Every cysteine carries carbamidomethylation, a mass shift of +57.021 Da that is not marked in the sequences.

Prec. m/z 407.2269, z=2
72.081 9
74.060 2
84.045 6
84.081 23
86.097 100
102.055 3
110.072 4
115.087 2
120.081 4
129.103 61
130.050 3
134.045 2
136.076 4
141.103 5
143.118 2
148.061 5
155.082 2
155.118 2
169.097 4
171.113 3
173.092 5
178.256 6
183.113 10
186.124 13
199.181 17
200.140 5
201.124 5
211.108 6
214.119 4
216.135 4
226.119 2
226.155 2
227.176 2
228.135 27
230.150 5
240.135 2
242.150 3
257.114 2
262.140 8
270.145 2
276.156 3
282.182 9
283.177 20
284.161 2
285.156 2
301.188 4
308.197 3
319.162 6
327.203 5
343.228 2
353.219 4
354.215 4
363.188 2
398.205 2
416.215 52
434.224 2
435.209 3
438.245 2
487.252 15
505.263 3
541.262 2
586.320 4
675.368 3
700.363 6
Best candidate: INVAPGKD
Confidence: 99%
Mods: none
Molecular formula: C35H60N10O12
Mass error: +0.0 ppm
Bond coverage: 7 of 7
Protein match: Keratin, type I cytoskeletal 9 (KRT9, P35527)
Peptide ends: one end was not made by the enzyme
Annotation: imm V (72.081), imm K-17 (84.081), imm L/I (86.097), y1 (134.045), int AP-28 (141.103), int VA-28 (143.118), int PG (155.082), int AP (169.097), int VA (171.113), int GK (186.124), a2 (200.140), b2-17 (211.108), int NV (214.119), int APG (226.119), b2 (228.135), y2 (262.140), int PGK (283.177), int NVA (285.156), y3 (319.162), b3 (327.203), int APGK (354.215), y4-18 (398.205), y4 (416.215), y5 (487.252), y6 (586.320), y7 (700.363)

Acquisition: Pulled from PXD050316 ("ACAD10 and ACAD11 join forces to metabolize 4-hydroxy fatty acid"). The sample under study is from Homo sapiens. The digest was prepared with Glu-C. Instrument: Orbitrap Fusion Lumos, HCD.